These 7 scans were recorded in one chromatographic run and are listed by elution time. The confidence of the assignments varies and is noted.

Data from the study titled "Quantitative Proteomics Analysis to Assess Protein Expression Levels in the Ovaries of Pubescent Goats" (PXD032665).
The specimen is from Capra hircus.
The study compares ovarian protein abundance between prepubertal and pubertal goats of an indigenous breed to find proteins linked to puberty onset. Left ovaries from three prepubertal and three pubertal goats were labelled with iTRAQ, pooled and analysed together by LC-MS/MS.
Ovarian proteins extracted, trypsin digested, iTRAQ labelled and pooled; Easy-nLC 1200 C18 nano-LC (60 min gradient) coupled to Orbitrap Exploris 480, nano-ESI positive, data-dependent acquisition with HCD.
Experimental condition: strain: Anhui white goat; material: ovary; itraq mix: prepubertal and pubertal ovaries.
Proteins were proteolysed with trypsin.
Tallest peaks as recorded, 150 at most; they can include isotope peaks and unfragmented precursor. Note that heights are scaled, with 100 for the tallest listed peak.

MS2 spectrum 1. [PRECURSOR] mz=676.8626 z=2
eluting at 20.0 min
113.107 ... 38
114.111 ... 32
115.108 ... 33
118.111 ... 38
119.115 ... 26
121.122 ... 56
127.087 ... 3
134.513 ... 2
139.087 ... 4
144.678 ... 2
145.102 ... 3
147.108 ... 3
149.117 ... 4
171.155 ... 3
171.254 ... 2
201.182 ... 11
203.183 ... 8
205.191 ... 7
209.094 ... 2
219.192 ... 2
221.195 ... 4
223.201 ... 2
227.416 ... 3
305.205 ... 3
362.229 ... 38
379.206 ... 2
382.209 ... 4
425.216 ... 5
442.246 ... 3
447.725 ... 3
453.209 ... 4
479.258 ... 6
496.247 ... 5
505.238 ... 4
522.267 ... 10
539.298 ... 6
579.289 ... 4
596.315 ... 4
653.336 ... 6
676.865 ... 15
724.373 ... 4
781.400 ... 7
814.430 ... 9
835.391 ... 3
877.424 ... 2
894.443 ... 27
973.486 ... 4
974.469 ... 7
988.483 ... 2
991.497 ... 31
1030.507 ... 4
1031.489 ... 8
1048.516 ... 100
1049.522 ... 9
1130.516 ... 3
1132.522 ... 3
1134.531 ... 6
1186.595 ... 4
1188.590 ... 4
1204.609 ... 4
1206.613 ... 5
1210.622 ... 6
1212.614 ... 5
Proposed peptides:
- (itraq8)-GPP(ox)GAGGPP(ox)GPR - 70%
Ion assignments:
  442.246 y4
  539.298 y5
  596.315 y6
  653.336 y7
  724.373 y8
  781.400 y9
  894.443 y10
  447.725 y10++
  991.497 y11
  496.247 y11++
  362.229 b1
  814.430 b7
  425.216 y4-NH3
  522.267 y5-NH3
  579.289 y6-NH3
  877.424 y10-NH3
  974.469 y11-NH3
  676.865 prec++
  453.209 PP(ox)GAGG internal
  113.107 reporter
  114.111 reporter
  115.108 reporter
  118.111 reporter
  119.115 reporter
  121.122 reporter

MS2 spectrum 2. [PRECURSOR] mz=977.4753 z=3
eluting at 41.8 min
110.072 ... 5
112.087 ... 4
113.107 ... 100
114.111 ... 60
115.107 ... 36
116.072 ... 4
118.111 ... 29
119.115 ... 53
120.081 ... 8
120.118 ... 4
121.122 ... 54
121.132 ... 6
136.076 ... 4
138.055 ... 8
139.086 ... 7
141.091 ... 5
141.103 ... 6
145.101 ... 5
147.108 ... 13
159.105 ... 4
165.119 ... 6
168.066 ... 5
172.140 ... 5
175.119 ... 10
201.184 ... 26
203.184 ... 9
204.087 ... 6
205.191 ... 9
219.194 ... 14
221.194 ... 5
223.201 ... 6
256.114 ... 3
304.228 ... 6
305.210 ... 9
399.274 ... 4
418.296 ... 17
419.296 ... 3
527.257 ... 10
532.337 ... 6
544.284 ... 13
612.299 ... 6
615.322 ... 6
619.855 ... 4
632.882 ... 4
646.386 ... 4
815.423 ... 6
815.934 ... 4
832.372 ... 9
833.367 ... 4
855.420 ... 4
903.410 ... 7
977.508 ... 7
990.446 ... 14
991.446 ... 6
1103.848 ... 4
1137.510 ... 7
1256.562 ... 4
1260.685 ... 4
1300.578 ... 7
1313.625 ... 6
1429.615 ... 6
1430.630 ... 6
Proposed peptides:
- (itraq8)-INNC(cam)K(itraq8)FDEYFSAGC(cam)APGSQR selected as M+1 - 99%
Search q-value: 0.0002; Order not shown by the fragments: C4-K5, F6-D7, G13-C14, P16-Q19
Ion assignments:
  175.119 y1
  544.284 y5
  615.322 y6
  832.372 y8
  903.410 y9
  990.446 y10
  1137.510 y11
  1300.578 y12
  1429.615 y13
  1256.562 y19++
  418.296 b1
  532.337 b2
  646.386 b3
  619.855 b5++
  815.423 b8++
  527.257 y5-NH3
  112.087 imm(R-NH3)
  136.076 imm(Y)
  305.210 tag ion
  113.107 reporter
  114.111 reporter
  115.107 reporter
  118.111 reporter
  119.115 reporter
  120.118 reporter
  121.122 reporter
  419.296 b1 iso1
  991.446 y10 iso1
  1430.630 y13 iso1

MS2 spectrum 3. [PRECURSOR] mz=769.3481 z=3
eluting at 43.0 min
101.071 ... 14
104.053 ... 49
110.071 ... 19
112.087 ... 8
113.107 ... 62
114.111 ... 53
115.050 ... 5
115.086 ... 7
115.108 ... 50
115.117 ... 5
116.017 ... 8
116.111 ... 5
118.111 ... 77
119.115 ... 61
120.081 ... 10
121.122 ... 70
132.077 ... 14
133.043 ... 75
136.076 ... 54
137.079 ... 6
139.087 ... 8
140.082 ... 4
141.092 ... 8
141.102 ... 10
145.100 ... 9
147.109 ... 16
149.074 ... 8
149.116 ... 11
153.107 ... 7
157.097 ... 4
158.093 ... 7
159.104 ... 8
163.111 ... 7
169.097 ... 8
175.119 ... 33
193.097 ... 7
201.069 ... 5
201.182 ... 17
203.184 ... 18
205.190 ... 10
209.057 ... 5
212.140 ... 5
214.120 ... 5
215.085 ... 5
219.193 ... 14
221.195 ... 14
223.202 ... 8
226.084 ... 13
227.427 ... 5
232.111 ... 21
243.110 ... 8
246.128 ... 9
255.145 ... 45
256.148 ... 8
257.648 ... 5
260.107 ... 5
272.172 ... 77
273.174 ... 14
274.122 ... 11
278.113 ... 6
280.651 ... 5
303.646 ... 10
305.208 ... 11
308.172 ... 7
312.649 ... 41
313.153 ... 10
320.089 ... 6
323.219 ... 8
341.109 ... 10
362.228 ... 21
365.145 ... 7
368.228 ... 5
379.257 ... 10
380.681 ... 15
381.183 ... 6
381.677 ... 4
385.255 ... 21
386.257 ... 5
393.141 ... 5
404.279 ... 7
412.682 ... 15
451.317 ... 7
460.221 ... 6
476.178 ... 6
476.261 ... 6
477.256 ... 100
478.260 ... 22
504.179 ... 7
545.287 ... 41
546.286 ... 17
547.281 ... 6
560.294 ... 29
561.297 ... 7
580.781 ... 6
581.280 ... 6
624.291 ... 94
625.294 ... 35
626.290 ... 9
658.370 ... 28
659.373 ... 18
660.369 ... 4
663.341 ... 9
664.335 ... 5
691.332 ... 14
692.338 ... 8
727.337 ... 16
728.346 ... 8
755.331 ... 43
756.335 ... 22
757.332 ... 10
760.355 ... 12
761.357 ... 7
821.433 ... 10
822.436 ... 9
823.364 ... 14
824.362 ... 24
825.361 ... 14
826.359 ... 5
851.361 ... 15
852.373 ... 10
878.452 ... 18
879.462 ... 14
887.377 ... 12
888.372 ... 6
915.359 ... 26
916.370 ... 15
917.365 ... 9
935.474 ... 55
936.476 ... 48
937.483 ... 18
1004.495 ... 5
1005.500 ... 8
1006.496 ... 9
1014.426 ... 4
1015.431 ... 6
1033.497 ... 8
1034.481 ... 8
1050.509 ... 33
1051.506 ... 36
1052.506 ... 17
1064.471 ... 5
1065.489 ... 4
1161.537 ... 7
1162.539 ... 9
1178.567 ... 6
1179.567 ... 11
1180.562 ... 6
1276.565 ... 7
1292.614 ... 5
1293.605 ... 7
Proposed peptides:
- (itraq8)-GDM(ox)MC(cam)VNQN(deam)GGYLC(cam)IPR - 99%
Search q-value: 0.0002; Order not shown by the fragments: none
Ion assignments:
  175.119 y1
  272.172 y2
  385.255 y3
  545.287 y4
  658.370 y5
  821.433 y6
  878.452 y7
  935.474 y8
  1050.509 y9
  1178.567 y10
  1292.614 y11
  362.228 b1
  477.256 b2
  624.291 b3
  755.331 b4
  915.359 b5
  1014.426 b6
  158.093 y1-NH3
  255.145 y2-NH3
  368.228 y3-NH3
  1161.537 y10-NH3
  560.294 b3-CH4SO
  1064.471 b7-CH4SO
  727.337 a4
  887.377 a5
  115.050 GG internal
  214.120 VN internal
  232.111 C(cam)V-CO internal
  243.110 NQ internal
  246.128 LC(cam)-CO internal
  260.107 C(cam)V internal
  274.122 LC(cam) internal
  278.113 GGY internal
  393.141 N(deam)GGY internal
  101.071 imm(Q)
  104.053 imm(M)
  112.087 imm(R-NH3)
  133.043 imm(C(cam))
  136.076 imm(Y)
  113.107 reporter
  114.111 reporter
  115.108 reporter
  115.117 reporter
  116.111 reporter
  118.111 reporter
  119.115 reporter
  121.122 reporter
  137.079 imm(Y) iso1
  256.148 y2-NH3 iso1
  273.174 y2 iso1
  386.257 y3 iso1
  478.260 b2 iso1
  546.286 y4 iso1
  561.297 b3-CH4SO iso1
  625.294 b3 iso1
  659.373 y5 iso1
  728.346 a4 iso1
  756.335 b4 iso1
  757.332 b4 iso2
  822.436 y6 iso1
  879.462 y7 iso1
  888.372 a5 iso1
  916.370 b5 iso1
  936.476 y8 iso1
  937.483 y8 iso2
  1051.506 y9 iso1
  1052.506 y9 iso2
  1162.539 y10-NH3 iso1

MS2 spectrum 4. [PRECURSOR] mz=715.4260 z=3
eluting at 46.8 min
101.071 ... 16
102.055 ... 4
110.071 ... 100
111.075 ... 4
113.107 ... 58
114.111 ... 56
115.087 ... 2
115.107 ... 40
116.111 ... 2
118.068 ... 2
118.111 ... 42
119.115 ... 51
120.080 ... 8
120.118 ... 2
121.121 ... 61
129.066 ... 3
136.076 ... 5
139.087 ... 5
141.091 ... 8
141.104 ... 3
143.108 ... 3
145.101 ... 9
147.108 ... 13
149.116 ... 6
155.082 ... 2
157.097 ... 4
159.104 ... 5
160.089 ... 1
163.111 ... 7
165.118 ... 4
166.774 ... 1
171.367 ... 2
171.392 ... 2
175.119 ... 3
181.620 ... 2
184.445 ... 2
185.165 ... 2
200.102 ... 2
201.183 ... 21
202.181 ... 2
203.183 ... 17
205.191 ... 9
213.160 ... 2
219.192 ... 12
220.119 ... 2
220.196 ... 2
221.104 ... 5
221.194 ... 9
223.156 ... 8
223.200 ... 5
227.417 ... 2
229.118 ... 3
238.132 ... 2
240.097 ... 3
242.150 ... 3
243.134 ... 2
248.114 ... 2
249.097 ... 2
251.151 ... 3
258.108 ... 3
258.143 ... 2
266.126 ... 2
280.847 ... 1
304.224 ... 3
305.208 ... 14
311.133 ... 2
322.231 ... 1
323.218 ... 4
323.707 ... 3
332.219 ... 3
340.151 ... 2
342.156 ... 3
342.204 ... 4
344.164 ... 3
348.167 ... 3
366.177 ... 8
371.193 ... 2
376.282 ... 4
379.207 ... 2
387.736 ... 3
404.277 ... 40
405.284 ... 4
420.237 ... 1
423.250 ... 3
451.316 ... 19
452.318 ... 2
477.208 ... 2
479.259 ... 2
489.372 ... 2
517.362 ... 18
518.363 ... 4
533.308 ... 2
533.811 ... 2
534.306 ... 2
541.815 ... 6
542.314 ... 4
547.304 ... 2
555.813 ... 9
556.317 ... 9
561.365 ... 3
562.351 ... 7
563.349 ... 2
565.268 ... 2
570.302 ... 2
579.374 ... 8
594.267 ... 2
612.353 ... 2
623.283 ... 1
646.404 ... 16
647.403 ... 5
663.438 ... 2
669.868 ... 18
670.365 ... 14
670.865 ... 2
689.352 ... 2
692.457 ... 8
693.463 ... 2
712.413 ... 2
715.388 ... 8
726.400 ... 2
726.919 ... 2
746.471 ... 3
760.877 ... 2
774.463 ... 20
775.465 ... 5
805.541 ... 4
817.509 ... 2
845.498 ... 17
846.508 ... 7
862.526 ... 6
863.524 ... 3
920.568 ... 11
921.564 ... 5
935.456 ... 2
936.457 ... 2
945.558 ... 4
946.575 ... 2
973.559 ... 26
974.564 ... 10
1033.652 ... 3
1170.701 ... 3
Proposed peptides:
- (itraq8)-VIEQAQHIN(deam)LLQK(itraq8) selected as M+1 - 90%
Order not shown by the fragments: none
Ion assignments:
  451.316 y1
  579.374 y2
  692.457 y3
  805.541 y4
  920.568 y5
  1033.652 y6
  1170.701 y7
  404.277 b1
  517.362 b2
  646.404 b3
  774.463 b4
  845.498 b5
  973.559 b6
  555.813 b7++
  612.353 b8++
  669.868 b9++
  561.365 y2-H2O
  562.351 y2-NH3
  547.304 b7-NH3++
  376.282 a1
  489.372 a2
  746.471 a4
  817.509 a5
  945.558 a6
  200.102 QA internal
  223.156 HI-CO internal
  229.118 IN(deam) internal
  240.097 EQ-H2O internal
  242.150 LQ internal
  243.134 IE internal
  251.151 HI internal
  258.108 EQ internal
  266.126 QH internal
  366.177 HIN(deam) internal
  371.193 IEQ internal
  379.207 QHI internal
  479.259 HIN(deam)L internal
  101.071 imm(Q)
  102.055 imm(E)
  110.071 imm(H)
  113.107 reporter
  114.111 reporter
  115.107 reporter
  116.111 reporter
  118.111 reporter
  119.115 reporter
  120.118 reporter
  121.121 reporter
  111.075 imm(H) iso1
  405.284 b1 iso1
  452.318 y1 iso1
  518.363 b2 iso1
  556.317 b7++ iso1
  563.349 y2-NH3 iso1
  647.403 b3 iso1
  670.365 b9++ iso1
  670.865 b9++ iso2
  693.463 y3 iso1
  775.465 b4 iso1
  846.508 b5 iso1
  921.564 y5 iso1
  974.564 b6 iso1

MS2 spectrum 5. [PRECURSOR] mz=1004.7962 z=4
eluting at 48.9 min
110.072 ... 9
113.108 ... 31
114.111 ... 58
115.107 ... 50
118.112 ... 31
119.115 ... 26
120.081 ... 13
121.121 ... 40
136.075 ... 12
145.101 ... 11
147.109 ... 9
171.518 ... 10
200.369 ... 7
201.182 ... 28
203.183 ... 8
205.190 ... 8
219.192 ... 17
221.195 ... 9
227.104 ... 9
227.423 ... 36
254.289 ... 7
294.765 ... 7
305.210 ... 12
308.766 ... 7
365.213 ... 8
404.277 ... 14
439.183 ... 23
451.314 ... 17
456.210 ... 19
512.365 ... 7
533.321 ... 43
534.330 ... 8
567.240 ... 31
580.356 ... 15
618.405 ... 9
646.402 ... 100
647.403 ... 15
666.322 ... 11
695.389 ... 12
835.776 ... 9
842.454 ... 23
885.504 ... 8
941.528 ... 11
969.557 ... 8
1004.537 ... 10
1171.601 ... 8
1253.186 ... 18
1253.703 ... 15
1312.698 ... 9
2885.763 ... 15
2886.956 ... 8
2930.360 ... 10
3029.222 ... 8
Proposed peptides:
- (itraq8)-VELPPEDQVQAPPEEK(itraq8)PAPLATEVFDEK(itraq8) selected as M+1 - 80%
- (itraq8)-VELPPEDQ(deam)VQAPPEEK(itraq8)PAPLATEVFDEK(itraq8) - 10%
The 1 Da shift has two readings: isotope or deamidation.
Ion assignments for the leading candidate:
  451.314 y1
  580.356 y2
  695.389 y3
  842.454 y4
  941.528 y5
  1171.601 y7
  1253.186 y17++
  835.776 y17+++
  404.277 b1
  533.321 b2
  646.402 b3
  969.557 b6
  618.405 a3
  1004.537 prec++++
  227.104 PE internal
  439.183 PPED internal
  567.240 PPEDQ internal
  305.210 tag ion
  113.108 reporter
  114.111 reporter
  115.107 reporter
  118.112 reporter
  119.115 reporter
  121.121 reporter
  647.403 b3 iso1

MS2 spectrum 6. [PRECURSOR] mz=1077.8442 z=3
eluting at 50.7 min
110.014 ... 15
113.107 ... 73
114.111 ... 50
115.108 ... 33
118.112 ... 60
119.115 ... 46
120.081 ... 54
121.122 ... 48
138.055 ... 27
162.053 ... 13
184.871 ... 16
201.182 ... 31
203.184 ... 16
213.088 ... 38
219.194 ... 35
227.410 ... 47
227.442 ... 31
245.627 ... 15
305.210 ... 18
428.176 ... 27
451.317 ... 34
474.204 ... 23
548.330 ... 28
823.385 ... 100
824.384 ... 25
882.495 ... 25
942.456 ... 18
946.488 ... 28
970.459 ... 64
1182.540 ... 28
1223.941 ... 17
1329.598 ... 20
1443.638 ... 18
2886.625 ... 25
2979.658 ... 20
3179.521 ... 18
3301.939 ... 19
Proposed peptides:
- (itraq8)-GSVC(cam)DFPDFNPSQDAETLYNAM(ox)K(itraq8) selected as M+1 - 90%
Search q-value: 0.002; Order not shown by the fragments: G1-V3, C4-D5, P7-D8, P11-L18, Y19-M22
Ion assignments:
  451.317 y1
  946.488 y5
  548.330 b3
  823.385 b5
  970.459 b6
  1182.540 b8
  1329.598 b9
  1443.638 b10
  882.495 y5-CH4SO
  942.456 y14-H2O++
  428.176 PSQD internal
  305.210 tag ion
  113.107 reporter
  114.111 reporter
  115.108 reporter
  118.112 reporter
  119.115 reporter
  121.122 reporter
  824.384 b5 iso1

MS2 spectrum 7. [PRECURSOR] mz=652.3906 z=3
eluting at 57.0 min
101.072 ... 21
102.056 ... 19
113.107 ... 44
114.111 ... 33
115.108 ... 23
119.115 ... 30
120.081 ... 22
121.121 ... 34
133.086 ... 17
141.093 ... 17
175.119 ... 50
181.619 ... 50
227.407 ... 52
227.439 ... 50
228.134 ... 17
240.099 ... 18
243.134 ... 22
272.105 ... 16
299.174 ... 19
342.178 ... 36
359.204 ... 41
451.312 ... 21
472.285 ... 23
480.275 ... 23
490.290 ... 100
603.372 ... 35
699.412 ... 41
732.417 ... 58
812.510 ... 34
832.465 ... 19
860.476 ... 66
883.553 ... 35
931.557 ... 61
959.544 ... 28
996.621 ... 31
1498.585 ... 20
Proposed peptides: unknown